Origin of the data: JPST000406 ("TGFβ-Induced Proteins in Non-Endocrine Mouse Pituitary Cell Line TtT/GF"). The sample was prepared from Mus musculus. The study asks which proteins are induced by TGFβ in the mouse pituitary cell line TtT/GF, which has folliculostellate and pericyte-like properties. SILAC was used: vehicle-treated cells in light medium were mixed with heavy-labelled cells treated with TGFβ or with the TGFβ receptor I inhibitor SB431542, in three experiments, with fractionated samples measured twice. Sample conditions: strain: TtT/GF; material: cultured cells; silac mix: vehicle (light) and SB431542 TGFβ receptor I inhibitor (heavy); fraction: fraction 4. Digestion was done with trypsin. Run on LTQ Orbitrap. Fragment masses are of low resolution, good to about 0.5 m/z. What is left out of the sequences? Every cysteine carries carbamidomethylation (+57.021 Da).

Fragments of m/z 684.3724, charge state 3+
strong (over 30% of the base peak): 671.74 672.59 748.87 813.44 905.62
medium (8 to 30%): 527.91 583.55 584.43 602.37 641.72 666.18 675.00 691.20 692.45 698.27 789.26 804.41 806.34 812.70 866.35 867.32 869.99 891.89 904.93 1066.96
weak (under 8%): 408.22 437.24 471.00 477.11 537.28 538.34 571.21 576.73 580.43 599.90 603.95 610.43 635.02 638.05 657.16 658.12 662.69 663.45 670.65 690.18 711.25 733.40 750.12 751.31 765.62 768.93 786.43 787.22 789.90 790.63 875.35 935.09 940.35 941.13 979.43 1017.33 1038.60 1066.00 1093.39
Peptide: QLALETIDINK[Label:13C(6)]DPYFMK[Label:13C(6)] (almost certain, 99%)
Modifications: a heavy SILAC label on K11 and a heavy SILAC label on K17 | Precursor mass error: +5.2 ppm | Explained intensity: 51% | Bonds covered: 10 of 16 | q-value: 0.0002 | Organism: Mus musculus | Order not shown by the fragments: Q1-L2, I7-D8, P13-K17
Interpreted peaks: y5 at 691.20 | y6 at 806.34 | y7 at 940.35 | y8 2+ at 527.91 | y9 2+ at 584.43 | y11 2+ at 698.27 | y12 2+ at 748.87 | y13 2+ at 813.44 | y14 2+ at 869.99 | y15 2+ at 905.62 | y13-H2O 2+ at 804.41 | b4-H2O at 408.22 | b12-H2O 2+ at 671.74 | y10 2+ or y16 3+ at 641.72